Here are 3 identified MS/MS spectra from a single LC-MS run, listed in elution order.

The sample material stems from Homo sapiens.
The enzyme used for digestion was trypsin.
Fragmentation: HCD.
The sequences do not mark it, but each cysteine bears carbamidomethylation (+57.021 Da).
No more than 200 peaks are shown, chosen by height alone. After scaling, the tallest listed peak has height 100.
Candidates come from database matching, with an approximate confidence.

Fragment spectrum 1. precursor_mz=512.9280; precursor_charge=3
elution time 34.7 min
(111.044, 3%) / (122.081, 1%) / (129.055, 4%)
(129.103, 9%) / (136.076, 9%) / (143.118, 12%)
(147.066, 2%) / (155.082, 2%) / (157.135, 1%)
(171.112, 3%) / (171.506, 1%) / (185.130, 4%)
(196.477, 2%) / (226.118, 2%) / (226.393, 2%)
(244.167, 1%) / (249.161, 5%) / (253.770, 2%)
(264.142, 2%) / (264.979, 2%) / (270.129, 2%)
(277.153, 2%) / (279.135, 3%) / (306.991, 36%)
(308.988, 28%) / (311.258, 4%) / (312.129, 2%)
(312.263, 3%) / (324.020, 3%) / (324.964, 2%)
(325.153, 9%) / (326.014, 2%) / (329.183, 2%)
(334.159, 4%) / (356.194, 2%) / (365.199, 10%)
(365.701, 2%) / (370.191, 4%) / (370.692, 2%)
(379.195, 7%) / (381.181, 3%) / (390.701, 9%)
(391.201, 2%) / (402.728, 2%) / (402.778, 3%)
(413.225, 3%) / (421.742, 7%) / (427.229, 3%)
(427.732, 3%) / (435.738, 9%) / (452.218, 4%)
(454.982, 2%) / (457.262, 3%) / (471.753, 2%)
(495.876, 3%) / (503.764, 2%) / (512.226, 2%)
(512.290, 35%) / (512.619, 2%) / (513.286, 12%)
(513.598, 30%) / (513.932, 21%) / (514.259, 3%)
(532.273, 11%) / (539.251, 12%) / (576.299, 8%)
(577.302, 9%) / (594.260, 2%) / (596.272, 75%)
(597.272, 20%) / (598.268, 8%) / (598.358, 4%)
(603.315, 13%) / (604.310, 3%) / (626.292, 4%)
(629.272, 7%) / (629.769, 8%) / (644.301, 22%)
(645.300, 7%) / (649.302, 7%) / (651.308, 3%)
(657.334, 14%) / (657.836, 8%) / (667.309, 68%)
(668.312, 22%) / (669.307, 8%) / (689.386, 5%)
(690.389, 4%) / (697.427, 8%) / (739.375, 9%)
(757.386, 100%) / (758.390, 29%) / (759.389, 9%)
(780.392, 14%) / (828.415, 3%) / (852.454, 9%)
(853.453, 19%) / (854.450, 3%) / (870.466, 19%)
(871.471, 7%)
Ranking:
1) KQGAGDSLIAGSAM[+15.9949]SK	very high, 99%
Intensity explained: 57%
Bonds covered: 8 of 15
Residues the ladder does not order: K1-D6, M14-K16
Peak labels: b8 at 757.386, y6 at 596.272, y7 at 667.309, b8 13C at 758.390, y7 13C at 668.312, b7 at 644.301, y6 13C at 597.272, b9 at 870.466, y8 at 780.392, y7-CH4SO at 603.315, y5 at 539.251, y6-CH4SO at 532.273, b8-H2O at 739.375, b9-H2O at 852.454, y1-H2O at 129.103, b9^2 at 435.738, y8^2 at 390.701, b8 13C2 at 759.389, y7-H2O^2 at 325.153, b9 13C at 871.471, b8^2 at 379.195, y7-H2O at 649.302, b7 13C at 645.300, b8-H2O^2 at 370.191, internal-IA at 185.130, y4 at 452.218, b7-H2O at 626.292, y7^2 at 334.159, b6^2 at 279.135, b9-NH3^2 at 427.229, y3 at 381.181, b9-NH3^2 13C at 427.732, b8-H2O^2 13C at 370.692, internal-IAGS at 329.183, y5^2 at 270.129, y8^2 13C at 391.201, internal-IA-CO at 157.135

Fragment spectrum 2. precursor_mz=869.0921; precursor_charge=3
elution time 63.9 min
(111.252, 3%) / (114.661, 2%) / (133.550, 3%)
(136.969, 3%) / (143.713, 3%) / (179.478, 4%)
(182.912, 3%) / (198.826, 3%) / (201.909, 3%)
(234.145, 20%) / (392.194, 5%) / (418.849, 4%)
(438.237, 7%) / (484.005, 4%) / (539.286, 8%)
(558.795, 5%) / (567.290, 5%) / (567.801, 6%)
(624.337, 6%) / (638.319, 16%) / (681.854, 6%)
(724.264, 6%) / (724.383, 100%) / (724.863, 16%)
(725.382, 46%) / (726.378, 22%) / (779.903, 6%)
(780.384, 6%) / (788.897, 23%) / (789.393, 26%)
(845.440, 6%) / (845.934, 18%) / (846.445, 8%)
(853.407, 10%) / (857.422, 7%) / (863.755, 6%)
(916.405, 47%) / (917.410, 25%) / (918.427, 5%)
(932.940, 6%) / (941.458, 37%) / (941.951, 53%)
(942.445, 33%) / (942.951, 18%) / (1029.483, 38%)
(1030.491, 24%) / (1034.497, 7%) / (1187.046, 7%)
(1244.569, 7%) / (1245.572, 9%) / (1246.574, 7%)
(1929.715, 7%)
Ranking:
1) LMTGHAIPPSQLDSQIDDFTGFSK	high, 90%
Intensity explained: 79%
Bonds covered: 9 of 23
Residues the ladder does not order: L1-I7, P8-Q11, L12-D13, D17-F19, G21-F22, S23-K24
Peak labels: b7 at 724.383, y17^2 13C at 941.951, y8 at 916.405, b7 13C at 725.382, y9 at 1029.483, y17^2 at 941.458, y17^2 13C2 at 942.445, b15^2 13C at 789.393, y8 13C at 917.410, y9 13C at 1030.491, b15^2 at 788.897, y2 at 234.145, y17^2 13C3 at 942.951, b14^2 at 724.863, internal-PPSQLD at 638.319, y11 13C at 1245.572, y5 at 539.286, y11 at 1244.569, y4 at 438.237, y11 13C2 at 1246.574, b15-NH3^2 at 780.384, y17-NH3^2 at 932.940, b16^2 at 845.440, b15-H2O^2 at 779.903, b11^2 at 567.290, y7-H2O^2 at 392.194

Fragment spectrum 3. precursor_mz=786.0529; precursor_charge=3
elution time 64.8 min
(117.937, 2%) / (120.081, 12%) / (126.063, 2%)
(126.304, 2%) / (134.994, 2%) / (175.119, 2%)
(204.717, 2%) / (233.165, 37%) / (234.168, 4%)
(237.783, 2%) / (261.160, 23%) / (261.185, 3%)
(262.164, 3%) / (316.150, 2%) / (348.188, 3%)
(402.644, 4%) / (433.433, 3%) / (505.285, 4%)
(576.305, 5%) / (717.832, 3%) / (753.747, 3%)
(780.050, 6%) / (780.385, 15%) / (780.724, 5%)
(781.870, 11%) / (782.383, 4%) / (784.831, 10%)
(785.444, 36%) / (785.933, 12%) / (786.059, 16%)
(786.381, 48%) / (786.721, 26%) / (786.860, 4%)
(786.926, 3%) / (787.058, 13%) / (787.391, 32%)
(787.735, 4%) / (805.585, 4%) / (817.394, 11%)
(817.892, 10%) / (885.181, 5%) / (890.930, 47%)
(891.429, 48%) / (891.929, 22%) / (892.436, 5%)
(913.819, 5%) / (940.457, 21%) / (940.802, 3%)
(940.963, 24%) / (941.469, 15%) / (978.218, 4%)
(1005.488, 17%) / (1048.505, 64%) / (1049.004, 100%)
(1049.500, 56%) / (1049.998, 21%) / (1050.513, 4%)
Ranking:
1) FLSEVFAQLTDEATDDDKRR	high, 90%
Intensity explained: 67%
Bonds covered: 8 of 19
Protein match: Serine/threonine-protein phosphatase 4 regulatory subunit 3B (PPP4R3B, Q5MIZ7)
Species: Homo sapiens
Residues the ladder does not order: F1-L2, L9-R19
Peak labels: y18^2 13C at 1049.004, y18^2 at 1048.505, y18^2 13C2 at 1049.500, y15^2 13C at 891.429, y15^2 at 890.930, a2 at 233.165, y16^2 13C at 940.963, b2 at 261.160, y15^2 13C2 at 891.929, y16^2 at 940.457, y18^2 13C3 at 1049.998, y16^2 13C2 at 941.469, prec-NH3^3 at 780.385, Imm-F at 120.081, y14^2 at 817.394, y13^2 at 781.870, y14^2 13C at 817.892, prec-H2O^3 at 780.050, y15^2 13C3 at 892.436, prec-NH3^3 13C at 780.724, b5 at 576.305, a2 13C at 234.168, b3 at 348.188, y12^2 at 717.832, b2 13C at 262.164, y1 at 175.119, internal-SEV at 316.150